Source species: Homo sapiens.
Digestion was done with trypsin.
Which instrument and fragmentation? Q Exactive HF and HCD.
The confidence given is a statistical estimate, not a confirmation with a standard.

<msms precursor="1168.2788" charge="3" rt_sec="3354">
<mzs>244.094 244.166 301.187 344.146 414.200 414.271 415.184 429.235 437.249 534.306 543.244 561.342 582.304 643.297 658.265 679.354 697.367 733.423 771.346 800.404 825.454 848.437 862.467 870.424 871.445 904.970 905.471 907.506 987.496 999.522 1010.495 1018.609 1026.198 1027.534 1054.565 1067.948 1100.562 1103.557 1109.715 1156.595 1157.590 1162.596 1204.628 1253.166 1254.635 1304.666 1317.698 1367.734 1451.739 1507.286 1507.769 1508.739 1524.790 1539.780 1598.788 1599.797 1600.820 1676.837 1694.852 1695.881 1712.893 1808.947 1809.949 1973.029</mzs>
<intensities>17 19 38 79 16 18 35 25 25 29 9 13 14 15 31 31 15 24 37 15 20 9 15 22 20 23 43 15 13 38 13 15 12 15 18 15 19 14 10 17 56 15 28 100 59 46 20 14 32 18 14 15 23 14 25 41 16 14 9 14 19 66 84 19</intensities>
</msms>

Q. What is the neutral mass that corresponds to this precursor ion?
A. 3501.815 Da, found by subtracting 1.00728 from the m/z and multiplying the difference by 3.

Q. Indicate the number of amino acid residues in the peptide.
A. It contains 32 residues.

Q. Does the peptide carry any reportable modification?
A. No, none.

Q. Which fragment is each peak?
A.
* 244.166 = y2
* 301.187 = y3
* 414.271 = y4
* 561.342 = y5
* 733.423 = y7
* 862.467 = y8
* 999.522 = y9
* 1100.562 = y10
* 1157.590 = y11
* 1304.666 = y12
* 1451.739 = y13
* 1598.788 = y14
* 1808.947 = y16
* 904.970 = y16^2
* 1204.628 = y21^2
* 1253.166 = y22^2
* 344.146 = b3
* 643.297 = b6
* 771.346 = b8
* 870.424 = b9
* 1694.852 = b16
* 1676.837 = b16-18
* 1162.596 = prec-17^3
* 244.094 = int. ADG
* 415.184 = int. DDIA
* 437.249 = int. PPNK
* 534.306 = int. PPPNK
* 697.367 = int. PPPNKY
* 905.471 = y16^2 iso1
* 1599.797 = y14 iso1
* 1809.949 = y16 iso1

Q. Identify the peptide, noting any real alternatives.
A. {"IDDIADGAVKPPPNKYPIFFFGTHETAFLGPK": "near certain, 98%"}

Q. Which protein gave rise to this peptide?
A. Hepatoma-derived growth factor-related protein 2 (HDGFL2, Q7Z4V5), residues 25 to 56.

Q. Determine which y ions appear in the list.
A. y2, y3, y4, y5, y7, y8, y9, y10, y11, y12, y13, y14, y16, y21 and y22.

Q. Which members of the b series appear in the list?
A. b3, b6, b8, b9 and b16.